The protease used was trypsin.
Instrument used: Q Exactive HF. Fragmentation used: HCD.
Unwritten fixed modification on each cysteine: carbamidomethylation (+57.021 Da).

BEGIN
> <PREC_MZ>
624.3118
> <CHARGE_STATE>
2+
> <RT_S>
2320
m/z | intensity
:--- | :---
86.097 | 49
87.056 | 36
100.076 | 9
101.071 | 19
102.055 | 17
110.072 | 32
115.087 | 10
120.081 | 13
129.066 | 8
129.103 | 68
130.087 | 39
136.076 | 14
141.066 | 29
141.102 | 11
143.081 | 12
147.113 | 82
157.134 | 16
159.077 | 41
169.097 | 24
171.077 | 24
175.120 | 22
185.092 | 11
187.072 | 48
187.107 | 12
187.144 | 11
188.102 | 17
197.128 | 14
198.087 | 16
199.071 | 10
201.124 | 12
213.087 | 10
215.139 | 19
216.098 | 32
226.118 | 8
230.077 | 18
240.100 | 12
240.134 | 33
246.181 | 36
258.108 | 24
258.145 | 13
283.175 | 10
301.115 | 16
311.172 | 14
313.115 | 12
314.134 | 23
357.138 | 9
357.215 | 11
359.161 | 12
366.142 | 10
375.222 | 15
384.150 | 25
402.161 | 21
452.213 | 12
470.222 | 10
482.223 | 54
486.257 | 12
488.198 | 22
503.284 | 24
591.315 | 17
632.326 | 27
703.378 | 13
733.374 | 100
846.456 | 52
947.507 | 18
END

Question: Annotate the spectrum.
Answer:
- 147.113: y1 +K
- 246.181: y2 +V
- 375.222: y3 +E
- 503.284: y4 +Q
- 632.326: y5 +E
- 733.374: y6 +T
- 846.456: y7 +L
- 947.507: y8 +T
- 187.072: b2 +AD
- 301.115: b3 +N
- 402.161: b4 +T
- 129.103: y1-H2O
- 130.087: y1-NH3
- 357.215: y3-H2O
- 486.257: y4-NH3
- 384.150: b4-H2O
- 159.077: a2
- 187.144: int TL-CO
- 188.102: int NT-CO
- 197.128: int TL-H2O
- 198.087: int NT-H2O
- 215.139: int TL
- 216.098: int NT
- 230.077: int DN
- 240.100: int EQ-H2O
- 258.108: int EQ
- 488.198: int TEQE
- 86.097: Imm-L/I
- 87.056: Imm-N
- 101.071: Imm-Q
- 102.055: Imm-E

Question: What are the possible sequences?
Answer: ADNTLTEQEVK [0.99]

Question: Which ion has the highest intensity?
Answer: The peak at m/z 733.374 is y6: the last 6 residues (TEQEVK), charge 1+.

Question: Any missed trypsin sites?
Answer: Missed cleavages: none.

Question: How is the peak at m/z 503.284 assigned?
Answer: The signal at m/z 503.284 is annotated y4: the last 4 residues (QEVK), charge 1+.